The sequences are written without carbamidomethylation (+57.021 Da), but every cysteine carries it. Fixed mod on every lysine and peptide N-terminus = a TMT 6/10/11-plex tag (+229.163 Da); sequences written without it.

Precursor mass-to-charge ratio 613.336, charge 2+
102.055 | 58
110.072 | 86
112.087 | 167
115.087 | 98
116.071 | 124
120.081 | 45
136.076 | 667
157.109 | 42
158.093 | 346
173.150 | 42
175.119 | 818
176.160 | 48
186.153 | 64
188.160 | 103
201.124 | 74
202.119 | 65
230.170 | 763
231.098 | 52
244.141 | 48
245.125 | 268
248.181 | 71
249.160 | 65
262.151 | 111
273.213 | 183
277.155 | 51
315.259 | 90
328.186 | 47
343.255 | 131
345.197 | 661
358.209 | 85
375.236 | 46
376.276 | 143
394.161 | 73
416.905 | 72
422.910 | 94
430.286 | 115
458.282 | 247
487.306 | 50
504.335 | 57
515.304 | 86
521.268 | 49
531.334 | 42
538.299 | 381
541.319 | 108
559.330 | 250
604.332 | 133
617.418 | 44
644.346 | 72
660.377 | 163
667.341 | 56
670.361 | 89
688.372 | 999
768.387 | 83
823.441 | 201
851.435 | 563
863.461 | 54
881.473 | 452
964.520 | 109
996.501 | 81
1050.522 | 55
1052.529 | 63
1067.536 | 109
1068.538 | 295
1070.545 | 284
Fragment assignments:
175.119,y_1+
262.151,y_2+
375.236,y_3+
538.299,y_4+
667.341,y_5+
768.387,y_6+
881.473,y_7+
345.197,b_1+
458.282,b_2+
559.330,b_3+
688.372,b_4+
851.435,b_5+
964.520,b_6+
157.109,y_1-H2O+
158.093,y_1-NH3+
244.141,y_2-H2O+
245.125,y_2-NH3+
358.209,y_3-NH3+
521.268,y_4-NH3+
863.461,y_7-H2O+
541.319,b_3-H2O+
670.361,b_4-H2O+
430.286,a_2+
531.334,a_3+
660.377,a_4+
823.441,a_5+
604.332,parent-H2O++
201.124,internal LS
231.098,internal TE
249.160,internal YL-CO
277.155,internal YL
394.161,internal TEY
102.055,immonium E
112.087,immonium R-NH3
136.076,immonium Y
230.170,whole tag
Rank 1: DLTEYLSR
Conf.: 99%
Modified residues: only the fixed ones
Calculated mass: 1224.6553 Da
Protein match: Heterogeneous nuclear ribonucleoprotein D-like (Hnrnpdl, Q9Z130)

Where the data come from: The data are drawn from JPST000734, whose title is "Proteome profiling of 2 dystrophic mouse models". Taxon: Mus musculus. Proteome profiling of tibialis anterior muscle from wild-type C57BL/6 mice and two dystrophin-deficient Duchenne muscular dystrophy models (mdx and mdx52) at three ages, with three mice per group. Each age was analysed as one TMT10 set containing all three genotypes, then fractionated by peptide isoelectric focusing. Conditions of this sample: strain: C57BL/6 background; material: tibialis anterior muscle; health: mixed: healthy and Duchenne muscular dystrophy models; time: 16 weeks of age; multiplexed genotypes: wild type, mdx, mdx52 (3 mice each); fraction: IEF fraction 30. Proteolysis: trypsin. Fragmentation was carried out by HCD, with Q Exactive as the instrument.